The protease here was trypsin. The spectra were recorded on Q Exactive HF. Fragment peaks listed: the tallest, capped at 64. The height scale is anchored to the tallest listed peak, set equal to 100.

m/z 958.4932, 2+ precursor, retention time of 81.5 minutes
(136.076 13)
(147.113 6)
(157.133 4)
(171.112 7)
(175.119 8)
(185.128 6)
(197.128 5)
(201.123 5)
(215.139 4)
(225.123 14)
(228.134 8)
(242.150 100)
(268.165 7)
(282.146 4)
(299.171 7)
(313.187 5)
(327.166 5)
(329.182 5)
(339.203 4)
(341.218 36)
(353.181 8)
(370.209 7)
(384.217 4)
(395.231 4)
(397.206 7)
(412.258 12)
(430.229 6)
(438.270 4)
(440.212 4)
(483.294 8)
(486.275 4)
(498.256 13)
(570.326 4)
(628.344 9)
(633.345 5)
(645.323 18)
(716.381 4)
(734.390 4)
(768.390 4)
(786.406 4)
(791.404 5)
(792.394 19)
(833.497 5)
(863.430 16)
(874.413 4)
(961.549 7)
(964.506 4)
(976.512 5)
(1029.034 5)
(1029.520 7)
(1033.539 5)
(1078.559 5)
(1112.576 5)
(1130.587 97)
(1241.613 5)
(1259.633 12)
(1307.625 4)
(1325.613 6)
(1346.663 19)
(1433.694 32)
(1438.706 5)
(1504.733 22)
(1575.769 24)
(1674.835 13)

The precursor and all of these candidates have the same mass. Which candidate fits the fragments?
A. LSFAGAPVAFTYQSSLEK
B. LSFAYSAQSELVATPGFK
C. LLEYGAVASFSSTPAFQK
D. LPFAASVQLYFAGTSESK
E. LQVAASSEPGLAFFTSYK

Chosen: E (LQVAASSEPGLAFFTSYK).

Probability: 0.99
Explained peaks:
m/z 136.076: imm(Y)
m/z 147.113: y1
m/z 157.133: int(LA-CO)
m/z 171.112: int(VA)
m/z 185.128: int(LA)
m/z 225.123: b2-NH3
m/z 228.134: int(QV)
m/z 242.150: b2
m/z 268.165: int(PGL)
m/z 299.171: int(QVA)
m/z 329.182: int(VAAS)
m/z 339.203: int(PGLA)
m/z 341.218: b3
m/z 370.209: int(QVAA)
m/z 395.231: b4-NH3
m/z 397.206: y3
m/z 412.258: b4
m/z 483.294: b5
m/z 486.275: int(PGLAF)
m/z 498.256: y4
m/z 570.326: b6
m/z 645.323: y5
m/z 768.390: b8-H2O
m/z 786.406: b8
m/z 792.394: y6
m/z 863.430: y7
m/z 976.512: y8
m/z 1033.539: y9
m/z 1112.576: y10-H2O
m/z 1130.587: y10
m/z 1241.613: y11-H2O
m/z 1259.633: y11
m/z 1346.663: y12
m/z 1433.694: y13
m/z 1504.733: y14
m/z 1575.769: y15
m/z 1674.835: y16